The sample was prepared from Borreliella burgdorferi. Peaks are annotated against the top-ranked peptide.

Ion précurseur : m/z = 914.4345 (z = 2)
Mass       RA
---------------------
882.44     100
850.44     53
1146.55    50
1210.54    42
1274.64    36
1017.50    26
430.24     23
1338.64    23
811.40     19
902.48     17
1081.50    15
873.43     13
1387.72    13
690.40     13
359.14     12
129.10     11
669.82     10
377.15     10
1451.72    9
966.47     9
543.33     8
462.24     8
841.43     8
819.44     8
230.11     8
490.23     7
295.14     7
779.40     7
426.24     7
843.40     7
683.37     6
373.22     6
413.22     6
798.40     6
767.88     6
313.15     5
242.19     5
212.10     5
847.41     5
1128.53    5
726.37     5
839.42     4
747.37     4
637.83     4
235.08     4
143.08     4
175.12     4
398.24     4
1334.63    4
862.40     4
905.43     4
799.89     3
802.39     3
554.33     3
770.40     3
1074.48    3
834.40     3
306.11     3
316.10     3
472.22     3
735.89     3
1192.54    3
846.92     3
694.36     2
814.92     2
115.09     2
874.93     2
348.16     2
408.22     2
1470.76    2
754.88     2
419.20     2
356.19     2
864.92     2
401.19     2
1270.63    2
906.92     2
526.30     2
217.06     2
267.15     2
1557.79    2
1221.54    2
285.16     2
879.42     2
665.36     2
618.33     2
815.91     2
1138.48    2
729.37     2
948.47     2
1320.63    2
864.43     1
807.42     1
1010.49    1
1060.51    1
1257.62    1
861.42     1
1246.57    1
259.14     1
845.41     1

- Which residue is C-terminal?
  R (arginine).

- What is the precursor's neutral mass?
  The calculation (m/z − 1.00728) × 2 returns 1826.854 Da.

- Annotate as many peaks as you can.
  y1+ (175.12) | y3+ (373.22) | y4+ (430.24) | y5+ (543.33) | y6+ (690.40) | y7+ (819.44) | y8+ (966.47) | y9+ (1081.50) | y10+ (1210.54) | y11+ (1338.64) | y11++ (669.82) | y12+ (1451.72) | y12++ (726.37) | y13++ (799.89) | y14++ (843.40) | b2+ (143.08) | b3+ (230.11) | b4+ (377.15) | b5+ (490.23) | b6+ (618.33) | b7+ (747.37) | b8+ (862.40) | b10+ (1138.48) | y2-NH3+ (259.14) | y3-NH3+ (356.19) | y4-NH3+ (413.22) | y5-NH3+ (526.30) | y8-CH4SO+ (902.48) | y8-H2O+ (948.47) | y9-CH4SO+ (1017.50) | y10-CH4SO+ (1146.55) | y10-H2O+ (1192.54) | y11-CH4SO+ (1274.64) | y11-H2O+ (1320.63) | y11-CH4SO++ (637.83) | y12-CH4SO+ (1387.72) | y12-CH4SO++ (694.36) | y13-CH4SO++ (767.88) | y14-CH4SO++ (811.40) | y14-H2O++ (834.40) | b3-H2O+ (212.10) | b4-CH4SO+ (313.15) | b4-H2O+ (359.14) | b5-CH4SO+ (426.24) | b5-H2O+ (472.22) | b6-CH4SO+ (554.33) | b7-CH4SO+ (683.37) | b7-H2O+ (729.37) | b8-CH4SO+ (798.40) | b10-CH4SO+ (1074.48) | b11-CH4SO+ (1221.54) | b12-CH4SO+ (1334.63) | a2+ (115.09) | a5+ (462.24) | p-CH4SO++ (882.44) | p-H2O++ (905.43) | internal ASM(ox) (306.11) | internal SM(ox)L (348.16) | internal ASM(ox)L (419.20)

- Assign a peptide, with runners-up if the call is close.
  AASM(ox)LKEDM(ox)EFLGPTR
Conf.: 0.99

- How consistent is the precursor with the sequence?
  The computed m/z is 914.4344; the error is therefore +0.1 ppm.

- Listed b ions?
  b2, b3, b4, b5, b6, b7, b8 and b10.

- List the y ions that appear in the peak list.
  y1, y3, y4, y5, y6, y7, y8, y9, y10, y11, y12, y13 and y14.

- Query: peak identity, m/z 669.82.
  The ion at m/z 669.82 is y11++, corresponding to the last 11 residues (KEDMEFLGPTR), charge 2+.